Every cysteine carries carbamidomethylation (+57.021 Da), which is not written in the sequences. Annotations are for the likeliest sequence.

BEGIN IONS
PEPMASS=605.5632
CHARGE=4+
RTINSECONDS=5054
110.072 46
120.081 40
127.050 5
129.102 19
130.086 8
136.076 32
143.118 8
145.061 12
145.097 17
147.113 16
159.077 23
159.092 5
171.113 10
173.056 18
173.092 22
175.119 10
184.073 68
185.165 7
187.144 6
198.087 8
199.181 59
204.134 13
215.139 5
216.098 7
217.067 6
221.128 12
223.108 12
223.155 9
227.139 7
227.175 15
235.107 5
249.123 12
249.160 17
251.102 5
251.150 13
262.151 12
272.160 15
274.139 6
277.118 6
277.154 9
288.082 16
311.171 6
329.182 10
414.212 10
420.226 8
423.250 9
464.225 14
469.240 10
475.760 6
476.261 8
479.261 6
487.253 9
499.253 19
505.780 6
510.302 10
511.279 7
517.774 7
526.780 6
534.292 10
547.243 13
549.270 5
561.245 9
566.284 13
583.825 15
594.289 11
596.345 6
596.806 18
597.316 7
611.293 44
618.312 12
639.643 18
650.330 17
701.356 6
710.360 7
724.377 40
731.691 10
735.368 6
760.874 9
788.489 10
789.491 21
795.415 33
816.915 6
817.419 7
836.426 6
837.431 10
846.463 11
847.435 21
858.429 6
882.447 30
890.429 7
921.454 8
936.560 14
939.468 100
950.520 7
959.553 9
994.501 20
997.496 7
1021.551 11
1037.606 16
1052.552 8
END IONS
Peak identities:
m/z 147.113: y1 +K
m/z 420.226: y3 +CL
m/z 549.270: y4 +E
m/z 847.435: y7 +GQI
m/z 994.501: y8 +F
m/z 566.284: y9 2+ +H
m/z 650.330: y11 2+ +PA
m/z 816.915: y14 2+ +LGY
m/z 890.429: y15 2+ +M[Oxidation]
m/z 639.643: y16 3+ +H
m/z 731.691: y18 3+ +YI
m/z 227.175: b2 +LL
m/z 479.261: b8 2+
m/z 129.102: y1-H2O
m/z 130.086: y1-NH3
m/z 858.429: y15-CH4SO 2+
m/z 199.181: a2
m/z 414.212: int. YIH
m/z 561.245: int. YIHM[Oxidation]
m/z 110.072: imm H
m/z 120.081: imm F
m/z 136.076: imm Y
m/z 817.419: y14 2+ isotope
Peptide call: LLYIHM[Oxidation]LGYPAHFGQIECLK, 99%
Mods: oxidation on M6
Chemical formula: C113H171N27O28S2
Calculated monoisotopic mass: 2418.2228 Da
Share of listed intensity explained: 28%
Bonds covered: 12 of 19
Taxon: Phaffia rhodozyma
Stretches of unproven order: Y3-I4, L7-G8, P10-A11, G14-I16, C18-L19

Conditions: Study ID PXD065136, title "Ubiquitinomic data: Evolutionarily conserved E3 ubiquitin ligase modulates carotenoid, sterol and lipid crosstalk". The sample under study is from Phaffia rhodozyma. Conditions of this sample: strain: CBS 6938; genotype: wild type; material: cells; time: 12 h culture; extract: K-ε-GG ubiquitin remnant peptide enrichment. The enzyme used for digestion was trypsin. Spectra from Q Exactive HF-X, fragmentation method HCD.